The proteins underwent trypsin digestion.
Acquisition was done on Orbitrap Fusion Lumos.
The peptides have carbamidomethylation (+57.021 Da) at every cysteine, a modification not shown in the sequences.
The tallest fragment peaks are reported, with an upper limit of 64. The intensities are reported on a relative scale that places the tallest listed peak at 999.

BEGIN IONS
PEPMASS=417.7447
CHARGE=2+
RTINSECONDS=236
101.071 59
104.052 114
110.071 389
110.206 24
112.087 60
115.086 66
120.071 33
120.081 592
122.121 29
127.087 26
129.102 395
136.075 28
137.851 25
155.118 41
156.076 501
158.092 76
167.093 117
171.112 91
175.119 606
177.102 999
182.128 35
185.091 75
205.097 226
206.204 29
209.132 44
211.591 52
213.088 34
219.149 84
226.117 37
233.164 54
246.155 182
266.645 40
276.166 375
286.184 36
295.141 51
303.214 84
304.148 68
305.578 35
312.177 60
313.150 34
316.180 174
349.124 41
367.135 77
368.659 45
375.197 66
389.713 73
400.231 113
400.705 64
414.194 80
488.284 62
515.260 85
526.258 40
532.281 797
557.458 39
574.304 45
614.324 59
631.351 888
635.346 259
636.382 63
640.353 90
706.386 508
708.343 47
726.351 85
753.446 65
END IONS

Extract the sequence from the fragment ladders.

From precursor m/z 417.7447 and charge 2+, the neutral mass comes to 833.475 Da.

y-ion ladder, read starting at the C-terminus, from H2O plus a proton (19.018):
y1 175.119: +156.101 = R
y2 246.155: +71.036 = A
y3 375.197: +129.042 = E
y4 488.284: +113.087 = L/I
y5 635.346: +147.062 = F
y6 706.386: +71.040 = A
Taking the last y ion from MH+ leaves 128.10 = K

Matched to KAFLEAR, 833.476 Da calc. These steps cannot tell L from I.

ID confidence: confident
Fragment matches: 175.119 y1; 246.155 y2; 375.197 y3; 488.284 y4; 635.346 y5; 706.386 y6; 158.092 y1-NH3; 182.128 b2-H2O; 112.087 imm. R-NH3; 120.081 imm. F